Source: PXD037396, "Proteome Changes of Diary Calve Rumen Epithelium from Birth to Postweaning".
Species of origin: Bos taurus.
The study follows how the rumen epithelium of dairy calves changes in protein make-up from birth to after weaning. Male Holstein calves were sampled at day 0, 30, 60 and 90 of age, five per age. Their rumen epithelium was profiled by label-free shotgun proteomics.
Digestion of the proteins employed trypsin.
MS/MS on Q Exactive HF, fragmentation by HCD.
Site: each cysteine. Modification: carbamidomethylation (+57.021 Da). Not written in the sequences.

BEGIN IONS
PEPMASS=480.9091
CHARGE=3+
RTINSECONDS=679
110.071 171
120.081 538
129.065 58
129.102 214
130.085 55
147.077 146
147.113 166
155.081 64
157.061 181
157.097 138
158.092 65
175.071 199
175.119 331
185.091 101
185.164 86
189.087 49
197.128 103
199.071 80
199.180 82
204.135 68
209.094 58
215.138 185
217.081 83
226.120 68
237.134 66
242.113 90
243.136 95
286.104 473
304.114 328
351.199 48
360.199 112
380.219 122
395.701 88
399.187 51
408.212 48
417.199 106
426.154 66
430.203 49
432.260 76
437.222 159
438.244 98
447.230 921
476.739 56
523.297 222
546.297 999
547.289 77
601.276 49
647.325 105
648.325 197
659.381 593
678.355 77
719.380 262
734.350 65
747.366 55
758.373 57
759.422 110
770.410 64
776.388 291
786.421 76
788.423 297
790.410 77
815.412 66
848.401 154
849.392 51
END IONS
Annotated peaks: 147.113 y1, 204.135 y2, 351.199 y3, 678.355 y7, 815.412 y8, 408.212 y8^2+, 476.739 y9^2+, 647.325 y13^2+, 129.102 y1-H2O, 130.085 y1-NH3, 110.071 Imm-H, 120.081 Imm-F
Proposed peptides:
* FGQGVHHAAGQFGK, probability 90%
PTMs: none
Theoretical neutral mass: 1439.7058 Da
Precursor mass error: -0.2 ppm
Explained intensity: 16%
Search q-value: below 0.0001
Taxon: Bos taurus
Observed mass: 1439.705 Da
Order not fixed by the main ion series: G2-V5, A8-Q11
Further peaks fit a co-eluting peptide: SSELVSANR/2 at m/z 481.75, with 175.071 b2, 175.119 y1, 304.114 b3, 360.199 y3, 417.199 b4, 447.230 y4, 546.297 y5, 659.381 y6, 788.423 y7